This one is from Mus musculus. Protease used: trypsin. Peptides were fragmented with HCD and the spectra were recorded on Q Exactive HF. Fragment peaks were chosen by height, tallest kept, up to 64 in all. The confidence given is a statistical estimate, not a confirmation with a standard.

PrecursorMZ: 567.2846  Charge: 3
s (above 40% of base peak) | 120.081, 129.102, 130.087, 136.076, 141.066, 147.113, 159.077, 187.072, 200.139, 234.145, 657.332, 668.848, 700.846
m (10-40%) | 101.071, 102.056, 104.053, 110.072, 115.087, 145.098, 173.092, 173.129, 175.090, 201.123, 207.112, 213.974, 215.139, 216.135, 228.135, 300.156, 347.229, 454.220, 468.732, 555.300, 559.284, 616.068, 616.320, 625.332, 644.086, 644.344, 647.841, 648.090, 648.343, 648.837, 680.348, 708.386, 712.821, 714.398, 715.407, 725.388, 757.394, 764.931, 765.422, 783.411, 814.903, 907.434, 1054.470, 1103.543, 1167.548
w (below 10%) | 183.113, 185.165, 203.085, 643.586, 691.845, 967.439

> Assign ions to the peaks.
imm(M): 104.053
imm(F): 120.081
y1-H2O: 129.102
y1-NH3: 130.087
y1: 147.113
a2: 159.077
b2: 187.072
y2-H2O: 216.135
y2: 234.145
b3: 300.156
y3: 347.229
y10^2: 555.300
y12-CH4SO^2: 625.332
y12^2: 657.332
y13-CH4SO^2: 668.848
y13-H2O^2: 691.845
y13^2: 700.846
y14-CH4SO^2: 725.388
y14^2: 757.394
y15^2: 814.903

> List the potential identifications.
ADLSGM[Oxidation]SGSRDLFISK
Est. probability: 99%

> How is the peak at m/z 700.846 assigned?
The peak at m/z 700.846 comes from y13^2, that is, the last 13 residues (SGMSGSRDLFISK), charge 2+.